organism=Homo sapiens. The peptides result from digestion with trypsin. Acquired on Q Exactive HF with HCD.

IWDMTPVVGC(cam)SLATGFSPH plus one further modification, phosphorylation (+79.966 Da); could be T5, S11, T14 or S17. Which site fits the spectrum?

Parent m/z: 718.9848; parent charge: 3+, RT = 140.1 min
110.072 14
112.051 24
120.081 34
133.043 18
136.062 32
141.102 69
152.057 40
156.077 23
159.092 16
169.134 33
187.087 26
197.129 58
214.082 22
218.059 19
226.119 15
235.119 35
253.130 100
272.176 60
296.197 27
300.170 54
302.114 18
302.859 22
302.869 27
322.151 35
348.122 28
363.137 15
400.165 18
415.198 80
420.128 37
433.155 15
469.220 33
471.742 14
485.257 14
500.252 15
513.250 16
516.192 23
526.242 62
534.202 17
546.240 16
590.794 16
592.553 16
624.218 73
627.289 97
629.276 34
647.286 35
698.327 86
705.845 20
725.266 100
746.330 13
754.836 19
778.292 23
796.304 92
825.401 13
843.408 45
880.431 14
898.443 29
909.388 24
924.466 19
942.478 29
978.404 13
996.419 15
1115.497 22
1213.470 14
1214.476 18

The modification lies on S17, hence IWDMTPVVGC(cam)SLATGFS(ph)PH. S17, not T14, is consistent with y_3+ at 420.128 and y_5+ at 624.218. Take y_5+ at 624.218, y_6+ at 725.266 and y_7+ at 796.304: this evidence fits S17 and not S11. Looking at y_5+ at 624.218, y_6+ at 725.266 and y_7+ at 796.304, the match is with S17, not with T5.

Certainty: 0.99
Matched peaks: {"110.072": "imm H", "120.081": "imm F", "133.043": "imm C(cam)", "156.077": "y_1+", "159.092": "imm W", "169.134": "int(PV-CO)", "197.129": "int(PV)", "218.059": "int(GC(cam))", "235.119": "y_2-H2O+", "253.130": "y_2+", "272.176": "a_2+", "296.197": "int(PVV)", "300.170": "b_2+", "302.114": "int(WD)", "322.151": "y_3-H3PO4+", "348.122": "int(DMT)", "363.137": "y_6++", "415.198": "b_3+", "420.128": "y_3+", "433.155": "int(WDM)", "469.220": "y_4-H3PO4+", "513.250": "int(PVVGC(cam))", "526.242": "y_5-H3PO4+", "534.202": "int(WDMT)", "546.240": "b_4+", "624.218": "y_5+", "627.289": "y_6-H3PO4+", "629.276": "b_5-H2O+", "647.286": "b_5+", "698.327": "y_7-H3PO4+", "705.845": "y_14-H3PO4++", "725.266": "y_6+", "754.836": "y_14++", "778.292": "y_7-H2O+", "796.304": "y_7+", "825.401": "b_7-H2O+", "843.408": "b_7+", "898.443": "y_9-H3PO4+", "909.388": "y_8+", "924.466": "b_8-H2O+", "942.478": "b_8+", "978.404": "y_9-H2O+", "996.419": "y_9+", "1115.497": "y_11-H3PO4+", "1213.470": "y_11+", "1214.476": "y_11+ M+1"}